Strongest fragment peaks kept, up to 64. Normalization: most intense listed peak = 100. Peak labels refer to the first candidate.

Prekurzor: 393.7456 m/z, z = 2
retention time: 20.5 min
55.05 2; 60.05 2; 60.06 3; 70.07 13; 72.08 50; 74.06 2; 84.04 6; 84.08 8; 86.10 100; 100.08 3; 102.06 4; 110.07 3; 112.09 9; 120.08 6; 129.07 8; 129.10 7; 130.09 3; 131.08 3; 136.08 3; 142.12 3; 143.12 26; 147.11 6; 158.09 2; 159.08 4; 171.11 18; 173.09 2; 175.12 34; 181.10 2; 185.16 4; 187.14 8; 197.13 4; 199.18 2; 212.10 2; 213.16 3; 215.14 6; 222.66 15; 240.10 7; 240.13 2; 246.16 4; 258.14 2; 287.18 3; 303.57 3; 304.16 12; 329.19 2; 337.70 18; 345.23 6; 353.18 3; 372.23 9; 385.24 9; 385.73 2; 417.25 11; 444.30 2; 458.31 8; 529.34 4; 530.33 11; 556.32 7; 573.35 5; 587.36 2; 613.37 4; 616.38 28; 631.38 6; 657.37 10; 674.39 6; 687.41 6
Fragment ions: 175.12 y1, 246.16 y2, 345.23 y3, 458.31 y4, 529.34 y5, 616.38 y6, 687.41 y7, 171.11 b2, 258.14 b3, 158.09 y1-NH3, 240.13 b3-H2O, 143.12 a2, 131.08 internal AS-CO, 159.08 internal AS, 185.16 internal LV-CO, 213.16 internal LV, 60.05 imm(S), 72.08 imm(V), 86.10 imm(L/I), 112.09 imm(R-NH3)
Candidate: VASALVAR (0.99)
Theoretical neutral mass: 785.4759 Da; Share of listed intensity explained: 55%; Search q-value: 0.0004; Neutral mass: 785.477 Da

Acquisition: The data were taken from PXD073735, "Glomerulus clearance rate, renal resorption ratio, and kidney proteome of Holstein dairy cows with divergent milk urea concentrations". Species sampled: Bos taurus. Conditions of this sample: strain: German Holstein; material: kidney cortex and medulla; medium: total mixed ration, 15% crude protein. Cleaved with trypsin. MS/MS acquired on Q Exactive HF.